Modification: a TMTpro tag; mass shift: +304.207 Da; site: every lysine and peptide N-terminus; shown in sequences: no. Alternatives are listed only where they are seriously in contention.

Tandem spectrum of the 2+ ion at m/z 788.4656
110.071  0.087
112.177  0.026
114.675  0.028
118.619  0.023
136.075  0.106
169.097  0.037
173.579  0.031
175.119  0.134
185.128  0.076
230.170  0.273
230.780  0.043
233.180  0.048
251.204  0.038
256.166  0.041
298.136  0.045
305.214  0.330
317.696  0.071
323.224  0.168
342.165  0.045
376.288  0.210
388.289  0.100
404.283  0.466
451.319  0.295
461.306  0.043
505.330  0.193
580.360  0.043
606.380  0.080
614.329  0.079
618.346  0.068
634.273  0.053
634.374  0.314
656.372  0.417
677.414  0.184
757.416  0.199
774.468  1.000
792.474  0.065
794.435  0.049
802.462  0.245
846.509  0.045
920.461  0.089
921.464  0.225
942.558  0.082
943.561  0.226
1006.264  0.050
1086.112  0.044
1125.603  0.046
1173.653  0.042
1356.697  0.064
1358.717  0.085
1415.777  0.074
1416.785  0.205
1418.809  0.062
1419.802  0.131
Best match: VTEPAPPEK
Estimated confidence: 0.99
Mods: only the fixed ones | Elemental formula: C59[13C]14H120N12[15N]4O21 | Theoretical neutral mass: 1574.9165 Da | Precursor mass error: +0.1 ppm | Explained intensity: 49% | Bond coverage: 7 of 8 | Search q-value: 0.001 | Protein: Myosin-binding protein C, cardiac-type (Mybpc3, O70468) | Organism: Mus musculus | Neutral mass: 1574.917 Da | Stretches of unproven order: P4-A5
What each peak is: PA internal at 169.097, intact tag at 305.214, a1 at 376.288, b1 at 404.283, y1 at 451.319, b2 at 505.330, y2 at 580.360, a3 at 606.380, b3 at 634.374, y3 at 677.414, y4 at 774.468, b5 at 802.462, y6 at 942.558, b8 at 1125.603

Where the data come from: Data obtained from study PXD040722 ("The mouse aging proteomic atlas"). The biological material was derived from Mus musculus. Conditions of this sample: strain: C57BL/6J; genotype: wild type; mixed in run: ages 6, 15, 24 and 30 months. The enzyme used for digestion was trypsin. The mass spectrometer was Orbitrap Fusion Lumos.